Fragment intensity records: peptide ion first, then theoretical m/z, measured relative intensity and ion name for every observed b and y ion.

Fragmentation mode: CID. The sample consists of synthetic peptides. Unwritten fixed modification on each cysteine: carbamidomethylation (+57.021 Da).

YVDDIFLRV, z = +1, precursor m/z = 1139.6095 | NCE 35
387.271[10](y(3)) 493.193[40](b(4))
534.340[40](y(4)) 606.277[20](b(5))
647.424[999](y(5)) 753.345[40](b(6))
762.451[999](y(6)) 866.429[20](b(7))
877.478[40](y(7)) 976.546[10](y(8))
1022.531[230](b(8))

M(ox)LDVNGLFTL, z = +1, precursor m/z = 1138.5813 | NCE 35
376.154[80](b(3)) 380.218[60](y(3))
475.222[120](b(4)) 550.324[20](y(5))
589.265[180](b(5)) 646.286[360](b(6))
664.366[150](y(6)) 759.371[679](b(7))
763.435[150](y(7)) 878.462[200](y(8))
906.439[999](b(8)) 991.546[40](y(9))
1007.487[949](b(9))

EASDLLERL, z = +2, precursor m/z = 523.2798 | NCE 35
201.087[50](b(2)) 288.119[390](b(3))
379.724[10](y(6)(2+)) 403.146[40](b(4))
417.246[999](y(3)) 423.240[90](y(7)(2+))
457.733[430](b(8)(2+)) 458.759[160](y(8)(2+))
516.230[20](b(5)) 530.330[919](y(4))
629.314[80](b(6)) 643.414[190](y(5))
758.357[130](b(7)) 845.473[160](y(7))
914.458[90](b(8))

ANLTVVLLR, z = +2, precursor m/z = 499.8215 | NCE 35
175.119[140](y(1)) 186.087[270](b(2))
288.203[340](y(2)) 299.171[270](b(3))
300.216[30](y(5)(2+)) 400.219[240](b(4))
401.287[330](y(3)) 407.281[80](y(7)(2+))
464.303[210](y(8)(2+)) 598.356[110](b(6))
599.424[739](y(5)) 700.472[999](y(6))
711.440[190](b(7)) 813.556[420](y(7))
824.524[110](b(8))

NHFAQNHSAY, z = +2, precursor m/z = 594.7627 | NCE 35
182.081[44](y(1)) 252.109[516](b(2))
253.118[55](y(2)) 340.150[33](y(3))
399.178[296](b(3)) 425.191[230](b(7)(2+))
468.707[702](b(8)(2+)) 470.215[99](b(4))
477.209[99](y(4)) 504.226[999](b(9)(2+))
537.741[230](y(9)(2+)) 598.273[22](b(5))
712.316[88](b(6)) 719.311[77](y(6))
790.348[395](y(7)) 849.375[154](b(7))
936.407[33](b(8)) 937.416[648](y(8))

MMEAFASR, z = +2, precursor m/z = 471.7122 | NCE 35
175.119[80](y(1)) 262.151[80](y(2))
263.088[290](b(2)) 276.150[50](y(5)(2+))
333.188[160](y(3)) 340.672[30](y(6)(2+))
392.131[160](b(3)) 406.192[60](y(7)(2+))
463.168[370](b(4)) 480.257[260](y(4))
551.294[330](y(5)) 610.236[70](b(5))
680.336[999](y(6)) 681.273[290](b(6))
768.305[20](b(7)) 811.377[170](y(7))

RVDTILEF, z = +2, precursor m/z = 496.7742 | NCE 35
166.086[370](y(1)) 295.129[180](y(2))
349.713[20](b(6)(2+)) 408.213[100](y(3))
414.235[380](b(7)(2+)) 472.251[20](b(4))
521.297[10](y(4)) 585.336[160](b(5))
698.420[460](b(6)) 827.462[999](b(7))

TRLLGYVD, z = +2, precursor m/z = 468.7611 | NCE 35
134.045[30](y(1)) 233.113[190](y(2))
258.156[20](b(2)) 352.708[50](b(6)(2+))
371.240[20](b(3)) 396.177[30](y(3))
402.242[999](b(7)(2+)) 453.198[80](y(4))
484.324[150](b(4)) 541.346[40](b(5))
566.282[20](y(5)) 679.366[40](y(6))
704.409[440](b(6)) 803.477[430](b(7))

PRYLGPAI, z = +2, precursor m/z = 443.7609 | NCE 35
132.102[30](y(1)) 254.161[30](b(2))
294.169[10](b(5)(2+)) 300.192[90](y(3))
342.695[230](b(6)(2+)) 357.213[130](y(4))
378.214[999](b(7)(2+)) 417.224[20](b(3))
470.297[10](y(5)) 530.309[200](b(4))
587.330[160](b(5)) 633.361[30](y(6))
755.420[290](b(7))

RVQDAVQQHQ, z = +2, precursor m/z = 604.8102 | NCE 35
256.177[20](b(2)) 284.135[320](y(2))
285.653[30](b(5)(2+)) 335.188[30](b(6)(2+))
355.683[20](y(6)(2+)) 384.235[60](b(3))
399.217[20](b(7)(2+)) 412.194[70](y(3))
463.246[50](b(8)(2+)) 477.225[10](y(8)(2+))
499.262[799](b(4)) 526.760[30](y(9)(2+))
531.776[999](b(9)(2+)) 540.253[599](y(4))
570.299[190](b(5)) 639.321[50](y(5))
669.368[400](b(6)) 710.358[569](y(6))
797.426[500](b(7)) 825.385[50](y(7))
925.485[989](b(8)) 953.444[20](y(8))
1052.512[20](y(9)) 1062.544[230](b(9))

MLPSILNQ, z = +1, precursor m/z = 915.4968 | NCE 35
374.203[30](y(3)) 487.287[10](y(4))
542.301[80](b(5)) 655.385[290](b(6))
671.372[999](y(6)) 769.428[120](b(7))
784.456[180](y(7))

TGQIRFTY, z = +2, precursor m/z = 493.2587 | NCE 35
159.076[80](b(2)) 182.081[539](y(1))
283.129[180](y(2)) 287.135[310](b(3))
293.653[20](y(4)(2+)) 352.198[20](b(6)(2+))
400.219[190](b(4)) 402.722[460](b(7)(2+))
414.224[410](y(6)(2+)) 430.197[130](y(3))
442.735[50](y(7)(2+)) 556.320[330](b(5))
586.298[689](y(4)) 699.382[769](y(5))
703.389[290](b(6)) 804.436[999](b(7))
827.441[160](y(6)) 884.462[60](y(7))

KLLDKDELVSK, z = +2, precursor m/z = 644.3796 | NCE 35
234.145[290](y(2)) 242.186[60](b(2))
333.213[110](y(3)) 355.270[90](b(3))
357.213[40](b(6)(2+)) 409.735[20](y(7)(2+))
446.297[180](y(4)) 467.248[60](y(8)(2+))
470.297[519](b(4)) 478.277[20](b(8)(2+))
523.790[300](y(9)(2+)) 527.811[90](b(9)(2+))
571.327[160](b(10)(2+)) 575.340[460](y(5))
580.332[999](y(10)(2+)) 598.392[160](b(5))
690.367[320](y(6)) 713.419[200](b(6))
818.462[769](y(7)) 842.462[150](b(7))
933.489[490](y(8)) 955.546[170](b(8))
1046.573[729](y(9)) 1054.614[769](b(9))
1141.646[220](b(10)) 1159.657[350](y(10))